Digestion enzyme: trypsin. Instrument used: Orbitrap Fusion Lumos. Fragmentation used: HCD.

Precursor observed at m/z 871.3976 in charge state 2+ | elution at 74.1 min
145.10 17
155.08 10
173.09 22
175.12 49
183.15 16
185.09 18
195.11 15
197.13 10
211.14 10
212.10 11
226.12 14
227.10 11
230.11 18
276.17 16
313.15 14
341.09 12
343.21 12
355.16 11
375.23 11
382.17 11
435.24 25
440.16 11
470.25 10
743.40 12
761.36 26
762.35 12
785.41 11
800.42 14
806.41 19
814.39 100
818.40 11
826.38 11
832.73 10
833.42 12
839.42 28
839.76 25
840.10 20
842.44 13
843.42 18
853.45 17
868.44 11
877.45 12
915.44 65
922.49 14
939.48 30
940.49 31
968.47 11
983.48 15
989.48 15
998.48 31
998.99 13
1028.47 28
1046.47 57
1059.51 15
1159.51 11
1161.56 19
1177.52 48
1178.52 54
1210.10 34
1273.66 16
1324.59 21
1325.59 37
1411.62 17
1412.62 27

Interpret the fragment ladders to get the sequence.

From precursor m/z 871.3976 and charge 2+, the neutral mass comes to 1740.781 Da.

The y ions, taken from the C-terminus, build up from water plus a proton (19.018):
y1 175.12: +156.10 = R
y2 276.17: +101.05 = T
y3 375.23: +99.06 = V
y? 814.39: +439.16 = unidentified residues
y? 915.44: +101.05 = T
y? 1046.47: +131.03 = M
y? 1177.52: +131.05 = M
y? 1324.59: +147.07 = F
y? 1411.62: +87.03 = S
Between the last y ion and the whole peptide (MH+): 330.17 = unidentified residues

b series, read from the N-terminus, starting from a proton (1.007):
b2 173.09: +172.08 = a mass that would fit A + T
b3 230.11: +57.02 = G

Joining the ladders at b 230.11 and y 1411.62: 101.07 = T

The steps fix <gap 172.08>GTSFMMT<gap 439.16>VTR, where a mass stands for residues that they leave open.

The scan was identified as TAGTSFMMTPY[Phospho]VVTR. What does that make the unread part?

Gap 172.08 -> TA (172.085)
Gap 439.16 -> PY[Phospho]V (439.151)
Its calculated mass is 1740.762 Da, and the precursor gives 1740.781.

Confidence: highly likely
Peaks accounted for:
m/z 145.10: a2
m/z 155.08: b2-H2O
m/z 173.09: b2
m/z 175.12: y1
m/z 212.10: b3-H2O
m/z 230.11: b3
m/z 276.17: y2
m/z 313.15: b4-H2O
m/z 375.23: y3
m/z 440.16: internal PY[Phospho]V
m/z 814.39: y6
m/z 915.44: y7
m/z 1028.47: y8-H2O
m/z 1046.47: y8
m/z 1159.51: y9-H2O
m/z 1177.52: y9
m/z 1178.52: y9 isotope
m/z 1324.59: y10
m/z 1411.62: y11
m/z 1412.62: y11 isotope